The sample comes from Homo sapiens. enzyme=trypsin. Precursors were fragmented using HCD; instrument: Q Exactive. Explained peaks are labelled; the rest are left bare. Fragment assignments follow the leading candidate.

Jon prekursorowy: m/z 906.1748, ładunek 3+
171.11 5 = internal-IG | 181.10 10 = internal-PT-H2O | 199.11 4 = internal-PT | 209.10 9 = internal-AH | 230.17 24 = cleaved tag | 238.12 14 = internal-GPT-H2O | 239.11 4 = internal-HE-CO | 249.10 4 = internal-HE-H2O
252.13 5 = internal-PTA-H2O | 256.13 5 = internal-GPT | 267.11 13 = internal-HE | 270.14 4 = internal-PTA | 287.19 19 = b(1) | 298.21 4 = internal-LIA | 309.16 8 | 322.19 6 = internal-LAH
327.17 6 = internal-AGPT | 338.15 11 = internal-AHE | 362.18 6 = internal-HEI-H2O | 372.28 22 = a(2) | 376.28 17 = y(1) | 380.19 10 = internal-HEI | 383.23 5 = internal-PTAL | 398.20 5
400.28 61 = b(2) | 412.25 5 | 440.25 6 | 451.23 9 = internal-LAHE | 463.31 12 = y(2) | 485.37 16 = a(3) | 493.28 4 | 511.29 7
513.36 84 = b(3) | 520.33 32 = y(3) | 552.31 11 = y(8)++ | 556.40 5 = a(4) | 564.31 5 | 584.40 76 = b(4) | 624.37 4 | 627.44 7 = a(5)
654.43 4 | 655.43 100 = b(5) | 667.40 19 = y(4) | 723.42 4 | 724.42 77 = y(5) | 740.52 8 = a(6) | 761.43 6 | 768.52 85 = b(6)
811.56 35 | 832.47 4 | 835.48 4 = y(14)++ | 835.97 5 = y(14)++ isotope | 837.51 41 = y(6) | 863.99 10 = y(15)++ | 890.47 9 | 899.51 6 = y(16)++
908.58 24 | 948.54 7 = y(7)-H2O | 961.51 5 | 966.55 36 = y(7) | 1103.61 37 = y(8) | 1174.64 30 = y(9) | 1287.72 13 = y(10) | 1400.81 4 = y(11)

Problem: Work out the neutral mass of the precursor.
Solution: It comes to 2715.503 Da, via (m/z − 1.00728) × 3.

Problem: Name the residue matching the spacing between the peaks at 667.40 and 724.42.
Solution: The separation is 57.02, consistent with glycine (G) at residue mass 57.02.

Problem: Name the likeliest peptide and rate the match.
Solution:
* [+229.1629]-GLIAAIC[+47.9847]AGPTALLAHEIGFGSK[+229.1629]	0.90

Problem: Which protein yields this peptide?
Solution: Parkinson disease protein 7 (PARK7, Q99497), residues 100 to 122.